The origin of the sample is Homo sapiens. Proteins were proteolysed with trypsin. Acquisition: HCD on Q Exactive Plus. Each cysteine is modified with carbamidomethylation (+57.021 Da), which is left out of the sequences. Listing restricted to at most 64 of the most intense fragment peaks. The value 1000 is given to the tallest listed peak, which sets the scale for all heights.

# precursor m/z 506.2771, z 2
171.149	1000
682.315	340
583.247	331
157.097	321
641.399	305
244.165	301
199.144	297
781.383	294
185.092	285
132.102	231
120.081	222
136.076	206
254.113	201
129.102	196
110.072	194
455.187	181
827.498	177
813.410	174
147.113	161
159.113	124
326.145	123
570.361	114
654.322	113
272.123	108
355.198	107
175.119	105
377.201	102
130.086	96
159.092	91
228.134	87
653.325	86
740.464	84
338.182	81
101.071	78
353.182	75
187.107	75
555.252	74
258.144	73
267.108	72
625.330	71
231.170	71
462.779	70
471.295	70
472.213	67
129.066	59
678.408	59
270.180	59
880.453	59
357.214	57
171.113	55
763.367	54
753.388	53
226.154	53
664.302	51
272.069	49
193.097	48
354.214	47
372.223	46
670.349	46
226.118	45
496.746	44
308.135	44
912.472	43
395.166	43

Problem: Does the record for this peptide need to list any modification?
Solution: Nope.

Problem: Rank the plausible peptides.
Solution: VVSTHEQVL
How sure: high
Competing matches: none

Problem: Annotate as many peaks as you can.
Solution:
m/z 101.07: immonium Q
m/z 110.07: immonium H
m/z 132.10: y1
m/z 171.15: a2
m/z 199.14: b2
m/z 231.17: y2
m/z 308.14: internal-STH-H2O
m/z 326.15: internal-STH
m/z 395.17: internal-HEQ
m/z 455.19: internal-STHE
m/z 625.33: y5
m/z 653.33: b6
m/z 753.39: a7
m/z 763.37: b7-H2O
m/z 781.38: b7
m/z 813.41: y7
m/z 880.45: b8
m/z 912.47: y8

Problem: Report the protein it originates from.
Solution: Keratin, type I cytoskeletal 14 (KRT14, P02533), residues 460 to 468.

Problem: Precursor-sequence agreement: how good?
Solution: Error in ppm: 0.0 (calculated m/z 506.2771).